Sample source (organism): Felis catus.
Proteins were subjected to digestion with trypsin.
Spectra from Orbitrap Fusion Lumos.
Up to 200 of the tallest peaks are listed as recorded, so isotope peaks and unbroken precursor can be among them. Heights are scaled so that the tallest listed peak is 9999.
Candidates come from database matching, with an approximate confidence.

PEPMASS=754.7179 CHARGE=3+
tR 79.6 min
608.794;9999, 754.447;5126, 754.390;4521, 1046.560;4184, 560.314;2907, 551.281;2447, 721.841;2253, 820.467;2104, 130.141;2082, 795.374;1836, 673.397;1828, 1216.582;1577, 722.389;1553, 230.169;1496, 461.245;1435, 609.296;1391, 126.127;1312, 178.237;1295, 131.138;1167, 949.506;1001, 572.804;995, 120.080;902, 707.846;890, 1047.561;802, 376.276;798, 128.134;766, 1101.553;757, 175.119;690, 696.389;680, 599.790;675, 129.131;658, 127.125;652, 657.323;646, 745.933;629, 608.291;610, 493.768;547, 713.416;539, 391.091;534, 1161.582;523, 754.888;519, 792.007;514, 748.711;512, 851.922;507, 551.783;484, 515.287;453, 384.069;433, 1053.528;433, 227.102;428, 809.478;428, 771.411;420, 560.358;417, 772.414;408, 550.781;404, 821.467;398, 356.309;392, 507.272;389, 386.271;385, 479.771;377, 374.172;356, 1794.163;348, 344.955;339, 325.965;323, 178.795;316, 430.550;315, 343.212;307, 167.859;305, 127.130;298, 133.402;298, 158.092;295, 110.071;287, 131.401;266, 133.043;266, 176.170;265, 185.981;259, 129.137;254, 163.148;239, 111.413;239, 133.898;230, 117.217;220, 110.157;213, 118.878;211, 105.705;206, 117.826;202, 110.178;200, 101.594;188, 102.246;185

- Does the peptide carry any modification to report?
  Yes, namely a TMT 6/10/11-plex tag on the N-terminus and carbamidomethylation on C6.

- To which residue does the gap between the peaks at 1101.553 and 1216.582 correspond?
  The two peaks differ by 115.029; this matches aspartate (D), residue mass 115.027.

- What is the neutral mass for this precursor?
  2261.132 Da. Working: subtract the proton mass 1.00728 from the m/z, then multiply by 3.

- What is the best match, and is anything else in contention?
  [TMT6plex]-RPTEIC[Carbamidomethyl]DDPEFIVGGATR, probability 99%

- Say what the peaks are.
  120.080 (Imm-F); 126.127 (reporter); 127.125 (reporter); 127.130 (reporter); 128.134 (reporter); 129.131 (reporter); 129.137 (reporter); 130.141 (reporter); 131.138 (reporter); 133.043 (Imm-C(cam)); 158.092 (y1-NH3); 175.119 (y1); 227.102 (internal PE); 230.169 (intact tag); 374.172 (internal PEF); 386.271 (b1); 391.091 (internal C[Carbamidomethyl]DD); 461.245 (y5); 493.768 (b6++); 551.281 (b7++); 551.783 (b7++ isotope); 560.314 (y6); 599.790 (b8-H2O++); 608.794 (b8++); 609.296 (b8++ isotope); 657.323 (b9++); 673.397 (y7); 696.389 (b4-NH3); 713.416 (b4); 721.841 (b10++); 748.711 (p-H2O+++); 795.374 (b11++); 809.478 (b5-NH3); 820.467 (y8); 821.467 (y8 isotope); 851.922 (b12++); 949.506 (y9); 1046.560 (y10); 1047.561 (y10 isotope); 1101.553 (b7); 1161.582 (y11); 1216.582 (b8)

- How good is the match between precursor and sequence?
  The expected m/z is 754.7177, making the error +0.2 ppm.